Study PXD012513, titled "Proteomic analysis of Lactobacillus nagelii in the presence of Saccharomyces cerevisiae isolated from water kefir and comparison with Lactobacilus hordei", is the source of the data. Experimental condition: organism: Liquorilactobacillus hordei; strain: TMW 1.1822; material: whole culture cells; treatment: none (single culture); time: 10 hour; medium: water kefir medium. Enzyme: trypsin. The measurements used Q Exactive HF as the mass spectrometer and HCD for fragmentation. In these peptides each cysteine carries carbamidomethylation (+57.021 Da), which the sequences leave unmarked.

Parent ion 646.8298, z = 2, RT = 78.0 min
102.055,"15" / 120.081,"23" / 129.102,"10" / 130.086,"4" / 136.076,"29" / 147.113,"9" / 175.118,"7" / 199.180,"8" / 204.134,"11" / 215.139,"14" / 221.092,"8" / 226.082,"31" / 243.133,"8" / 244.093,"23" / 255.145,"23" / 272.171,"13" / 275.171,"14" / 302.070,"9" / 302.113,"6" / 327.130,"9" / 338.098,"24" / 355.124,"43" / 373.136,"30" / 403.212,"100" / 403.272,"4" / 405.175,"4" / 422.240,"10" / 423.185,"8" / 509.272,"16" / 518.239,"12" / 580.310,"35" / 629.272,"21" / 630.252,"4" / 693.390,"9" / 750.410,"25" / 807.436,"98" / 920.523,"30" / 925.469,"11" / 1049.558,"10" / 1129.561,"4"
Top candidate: ENELGGIASFAGK (0.99)
PTMs: none
Theoretical neutral mass: 1291.6408 Da
Intensity explained: 61%
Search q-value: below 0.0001
Protein's organism: Liquorilactobacillus hordei
Order taken from the database: E1-N2
What each peak is:
a1: 102.06
imm(F): 120.08
y1-H2O: 129.10
y1-NH3: 130.09
y1: 147.11
y2: 204.13
internal-EL-CO: 215.14
b2-H2O: 226.08
internal-EL: 243.13
b2: 244.09
y3: 275.17
b3-H2O: 355.12
b3: 373.14
y4: 422.24
y5: 509.27
y6: 580.31
y7: 693.39
y8: 750.41
y9: 807.44
y10: 920.52
y11: 1049.56